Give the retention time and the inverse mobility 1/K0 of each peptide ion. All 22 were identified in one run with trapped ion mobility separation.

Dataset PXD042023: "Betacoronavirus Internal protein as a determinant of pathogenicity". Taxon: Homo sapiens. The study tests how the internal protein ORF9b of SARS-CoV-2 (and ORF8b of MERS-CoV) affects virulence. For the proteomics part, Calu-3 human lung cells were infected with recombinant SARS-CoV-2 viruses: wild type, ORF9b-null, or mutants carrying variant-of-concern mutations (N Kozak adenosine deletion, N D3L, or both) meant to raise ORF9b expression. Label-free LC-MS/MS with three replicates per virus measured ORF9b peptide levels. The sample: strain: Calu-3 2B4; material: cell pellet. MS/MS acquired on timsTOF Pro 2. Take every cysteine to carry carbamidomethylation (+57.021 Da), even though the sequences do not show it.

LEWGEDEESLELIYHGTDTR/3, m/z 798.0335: 44.1 min, 1/K0 1.044
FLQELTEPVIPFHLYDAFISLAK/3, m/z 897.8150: 57.5 min, 1/K0 1.015
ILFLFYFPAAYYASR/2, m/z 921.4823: 57.1 min, 1/K0 1.156
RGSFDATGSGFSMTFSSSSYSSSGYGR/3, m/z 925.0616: 38.5 min, 1/K0 1.004
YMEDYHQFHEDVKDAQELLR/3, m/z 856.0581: 37.9 min, 1/K0 1.069
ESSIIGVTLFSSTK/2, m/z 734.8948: 44.6 min, 1/K0 1.024
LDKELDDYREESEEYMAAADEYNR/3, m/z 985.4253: 38.7 min, 1/K0 1.043
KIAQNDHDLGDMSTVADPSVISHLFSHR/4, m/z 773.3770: 41.8 min, 1/K0 0.994
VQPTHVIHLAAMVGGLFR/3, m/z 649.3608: 44.5 min, 1/K0 0.955
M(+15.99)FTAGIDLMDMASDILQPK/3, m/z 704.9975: 56.3 min, 1/K0 0.949
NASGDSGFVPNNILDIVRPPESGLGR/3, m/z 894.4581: 48.7 min, 1/K0 1.026
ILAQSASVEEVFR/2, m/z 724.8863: 38.4 min, 1/K0 1.008
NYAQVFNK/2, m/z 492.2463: 21.3 min, 1/K0 0.814
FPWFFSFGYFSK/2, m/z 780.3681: 56.5 min, 1/K0 1.046
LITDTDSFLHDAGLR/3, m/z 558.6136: 41.4 min, 1/K0 0.840
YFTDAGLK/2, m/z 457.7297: 24.7 min, 1/K0 0.797
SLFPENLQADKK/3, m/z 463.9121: 28.0 min, 1/K0 0.780
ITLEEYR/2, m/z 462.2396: 24.3 min, 1/K0 0.800
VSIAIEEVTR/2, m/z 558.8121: 32.7 min, 1/K0 0.869
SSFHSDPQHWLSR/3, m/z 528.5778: 25.0 min, 1/K0 0.782
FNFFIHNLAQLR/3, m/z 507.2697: 44.4 min, 1/K0 0.794
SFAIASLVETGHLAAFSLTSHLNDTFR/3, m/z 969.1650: 52.7 min, 1/K0 1.199